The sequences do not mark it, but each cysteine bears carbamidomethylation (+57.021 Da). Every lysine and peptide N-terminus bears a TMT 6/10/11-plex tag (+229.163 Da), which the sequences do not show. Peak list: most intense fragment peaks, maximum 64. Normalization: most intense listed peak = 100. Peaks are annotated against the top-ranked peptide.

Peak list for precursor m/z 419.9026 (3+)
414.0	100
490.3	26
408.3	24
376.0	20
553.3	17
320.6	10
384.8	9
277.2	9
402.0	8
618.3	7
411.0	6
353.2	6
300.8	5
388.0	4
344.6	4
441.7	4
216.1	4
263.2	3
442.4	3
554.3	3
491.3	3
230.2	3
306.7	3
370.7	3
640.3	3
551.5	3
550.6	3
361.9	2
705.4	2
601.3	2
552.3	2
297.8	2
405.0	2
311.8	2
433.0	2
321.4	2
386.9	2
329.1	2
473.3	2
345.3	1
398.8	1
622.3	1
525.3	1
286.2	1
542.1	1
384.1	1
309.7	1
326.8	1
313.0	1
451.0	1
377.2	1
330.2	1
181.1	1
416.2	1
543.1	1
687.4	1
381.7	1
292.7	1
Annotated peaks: 490.3 = y2; 618.3 = y3; 705.4 = y4; 353.2 = y4++; 553.3 = b3; 277.2 = b3++; 640.3 = b4; 320.6 = b4++; 384.8 = b5++; 441.7 = b6++; 601.3 = y3-NH3; 376.0 = b5-H2O++; 414.0 = prec-H2O+++; 491.3 = y2 13C; 554.3 = b3 13C
Leading candidate: GEHSQNK
Conf.: almost certain
PTMs: only the fixed ones; Elemental formula: C47[13C]8H90N14[15N]2O17; Theoretical neutral mass: 1256.6879 Da; Precursor mass error: -1.5 ppm; Intensity explained: 65%; Cleavages seen: 4 of 6; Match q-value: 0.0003; Protein: LIM domain and actin-binding protein 1 (Lima1, F1LR10); Location: 204-210; Protein's organism: Rattus norvegicus; Measured neutral mass: 1256.686 Da

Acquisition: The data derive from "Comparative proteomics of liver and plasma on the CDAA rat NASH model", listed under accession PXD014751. Source species: Rattus norvegicus. The sample: strain: Han Wistar (RjHan:WI); time: 12 weeks on diet; diet: CDAA and CSAA animals mixed in one TMT plex. Digestion was done with trypsin. Fragmentation by CID; spectra measured on Orbitrap Fusion Lumos. Fragment tolerance: 0.5 m/z.